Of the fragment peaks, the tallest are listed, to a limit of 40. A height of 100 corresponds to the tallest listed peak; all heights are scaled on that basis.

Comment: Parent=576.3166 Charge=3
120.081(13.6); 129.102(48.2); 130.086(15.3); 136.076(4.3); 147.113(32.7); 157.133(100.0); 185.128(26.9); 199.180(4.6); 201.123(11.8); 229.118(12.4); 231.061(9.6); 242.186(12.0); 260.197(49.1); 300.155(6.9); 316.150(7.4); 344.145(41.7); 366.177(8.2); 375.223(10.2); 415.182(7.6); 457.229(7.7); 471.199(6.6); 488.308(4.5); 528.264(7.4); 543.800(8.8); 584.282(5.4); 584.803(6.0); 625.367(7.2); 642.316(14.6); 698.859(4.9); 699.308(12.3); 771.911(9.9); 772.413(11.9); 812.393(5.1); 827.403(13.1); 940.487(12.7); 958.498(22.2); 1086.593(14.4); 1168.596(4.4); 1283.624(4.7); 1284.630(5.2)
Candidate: ALDDLIKGFEHIDIK (99%)
Chemical formula: C79H127N19O24; Precursor error: -1.3 ppm; Cleavages seen: 11 of 14; Source protein: 2-dehydro-3-deoxyphosphooctonate aldolase (kdsA, B6EHH9); Organism: Aliivibrio salmonicida
Matched peaks: imm. F at 120.08, y1-H2O at 129.10, y1-NH3 at 130.09, y1 at 147.11, a2 at 157.13, b2 at 185.13, internal LD-CO at 201.12, internal LD at 229.12, internal DD at 231.06, y2-H2O at 242.19, y2 at 260.20, b3 at 300.16, internal LDD at 344.15, internal HID at 366.18, y3 at 375.22, b4 at 415.18, internal LDDL at 457.23, internal GFEH at 471.20, y4 at 488.31, b5 at 528.26, y9(2+) at 543.80, y5 at 625.37, y13(2+) at 771.91, y13(2+) iso1 at 772.41, y8-H2O at 940.49, y8 at 958.50, y9 at 1086.59

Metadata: Species: Aliivibrio salmonicida LFI1238. Sample conditions: strain: LFI1238; medium: minimal medium with 1% beta-chitin as sole carbon source; time: mid-exponential phase. The peptides result from digestion with trypsin. Recorded with HCD fragmentation (instrument: Q Exactive).